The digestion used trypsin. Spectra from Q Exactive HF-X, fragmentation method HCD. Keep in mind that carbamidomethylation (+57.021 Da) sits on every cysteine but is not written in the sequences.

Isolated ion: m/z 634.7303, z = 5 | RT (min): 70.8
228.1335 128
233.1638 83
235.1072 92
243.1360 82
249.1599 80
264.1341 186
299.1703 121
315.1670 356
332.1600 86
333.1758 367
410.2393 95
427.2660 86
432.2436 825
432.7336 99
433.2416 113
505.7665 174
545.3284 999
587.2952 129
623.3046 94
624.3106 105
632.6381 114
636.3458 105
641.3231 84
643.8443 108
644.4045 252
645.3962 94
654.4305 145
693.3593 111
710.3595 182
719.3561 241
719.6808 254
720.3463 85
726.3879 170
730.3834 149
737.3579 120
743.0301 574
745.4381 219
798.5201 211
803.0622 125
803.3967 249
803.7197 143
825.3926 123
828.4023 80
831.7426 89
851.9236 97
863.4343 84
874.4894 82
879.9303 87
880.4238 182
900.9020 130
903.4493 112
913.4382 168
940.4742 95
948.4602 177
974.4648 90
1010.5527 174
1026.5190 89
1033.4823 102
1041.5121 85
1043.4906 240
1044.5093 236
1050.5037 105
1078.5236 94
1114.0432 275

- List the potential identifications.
  KNALPMAHFYLQQTDHPYAPTTVIVEGK
Probability: 99%

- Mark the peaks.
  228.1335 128 ?
233.1638 83 ?
235.1072 92 YA internal
243.1360 82 ?
249.1599 80 ?
264.1341 186 ?
299.1703 121 NAL internal
315.1670 356 y3-H2O
332.1600 86 PYA internal
333.1758 367 y3
410.2393 95 b4-NH3
427.2660 86 b4
432.2436 825 y4
432.7336 99 ?
433.2416 113 ?
505.7665 174 b9 2+
545.3284 999 y5
587.2952 129 b10 2+
623.3046 94 ?
624.3106 105 ?
632.6381 114 b16 3+
636.3458 105 ?
641.3231 84 ?
643.8443 108 b11 2+
644.4045 252 y6
645.3962 94 ?
654.4305 145 ?
693.3593 111 ?
710.3595 182 ?
719.3561 241 b18 3+
719.6808 254 ?
720.3463 85 ?
726.3879 170 b7
730.3834 149 ?
737.3579 120 ?
743.0301 574 b19 3+
745.4381 219 y7
798.5201 211 ?
803.0622 125 ?
803.3967 249 ?
803.7197 143 ?
825.3926 123 ?
828.4023 80 ?
831.7426 89 ?
851.9236 97 ?
863.4343 84 ?
874.4894 82 ?
879.9303 87 b15 2+
880.4238 182 ?
900.9020 130 ?
903.4493 112 ?
913.4382 168 ?
940.4742 95 ?
948.4602 177 b16 2+
974.4648 90 ?
1010.5527 174 ?
1026.5190 89 ?
1033.4823 102 ?
1041.5121 85 ?
1043.4906 240 ?
1044.5093 236 ?
1050.5037 105 ?
1078.5236 94 b18 2+
1114.0432 275 b19 2+

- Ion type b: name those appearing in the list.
  b4, b7, b9, b10, b11, b15, b16, b18 and b19.

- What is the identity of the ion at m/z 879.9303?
  Ion: b15 2+. m/z: 879.9303. Corresponds to the first 15 residues (KNALPMAHFYLQQTD), charge 2+.

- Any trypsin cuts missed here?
  1, located after K1.